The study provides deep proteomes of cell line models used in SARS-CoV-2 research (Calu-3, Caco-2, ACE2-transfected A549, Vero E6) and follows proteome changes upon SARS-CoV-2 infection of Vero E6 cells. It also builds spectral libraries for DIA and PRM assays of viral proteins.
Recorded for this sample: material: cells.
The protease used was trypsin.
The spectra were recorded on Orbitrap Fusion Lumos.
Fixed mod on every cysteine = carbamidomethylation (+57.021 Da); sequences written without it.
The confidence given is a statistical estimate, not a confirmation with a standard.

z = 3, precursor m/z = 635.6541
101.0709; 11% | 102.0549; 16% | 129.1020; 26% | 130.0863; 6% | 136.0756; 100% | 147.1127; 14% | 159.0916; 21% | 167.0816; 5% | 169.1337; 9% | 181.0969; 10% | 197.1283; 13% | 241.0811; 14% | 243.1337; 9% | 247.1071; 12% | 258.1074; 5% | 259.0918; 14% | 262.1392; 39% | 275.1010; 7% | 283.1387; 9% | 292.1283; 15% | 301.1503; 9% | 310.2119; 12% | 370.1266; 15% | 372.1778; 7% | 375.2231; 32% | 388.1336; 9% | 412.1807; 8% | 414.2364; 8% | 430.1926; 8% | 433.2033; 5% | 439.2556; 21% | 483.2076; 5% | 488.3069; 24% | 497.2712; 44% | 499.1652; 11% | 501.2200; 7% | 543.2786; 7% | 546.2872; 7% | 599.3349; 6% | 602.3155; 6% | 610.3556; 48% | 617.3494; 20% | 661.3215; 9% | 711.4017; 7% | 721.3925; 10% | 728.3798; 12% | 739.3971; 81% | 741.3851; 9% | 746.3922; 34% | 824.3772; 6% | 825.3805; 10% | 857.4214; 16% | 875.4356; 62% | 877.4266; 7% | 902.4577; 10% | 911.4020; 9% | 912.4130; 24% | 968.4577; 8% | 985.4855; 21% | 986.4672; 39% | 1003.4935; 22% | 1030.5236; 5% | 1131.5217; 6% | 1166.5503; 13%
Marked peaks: y1 147.1127 | y2 262.1392 | y3 375.2231 | y4 488.3069 | y5 617.3494 | y6 746.3922 | y7 875.4356 | y8 1003.4935 | y9 1166.5503 | b3 301.1503 | b5 497.2712 | b6 610.3556 | b7 739.3971 | b8 902.4577 | b9 1030.5236 | y1-H2O 129.1020 | y1-NH3 130.0863 | y5-H2O 599.3349 | y6-H2O 728.3798 | y7-H2O 857.4214 | y8-H2O 985.4855 | y8-NH3 986.4672 | b3-H2O 283.1387 | b7-H2O 721.3925 | a7 711.4017 | int(PV-CO) 169.1337 | int(PV) 197.1283 | int(EE-H2O) 241.0811 | int(IE) 243.1337 | int(QE) 258.1074 | int(EE) 259.0918 | int(YQ) 292.1283 | int(PVI) 310.2119 | int(EEE-H2O) 370.1266 | int(EEL) 372.1778 | int(EEE) 388.1336 | int(PVIE) 439.2556 | int(EEEL) 501.2200 | int(PVIEY) 602.3155 | immonium Q 101.0709 | immonium E 102.0549 | immonium Y 136.0756
Best hit: DGKPVIEYQEEELLDK - 0.99
Mods: none
Mass error: -0.5 ppm
Matched intensity: 82%
Bonds covered: 12 of 15
Observed mass: 1903.940 Da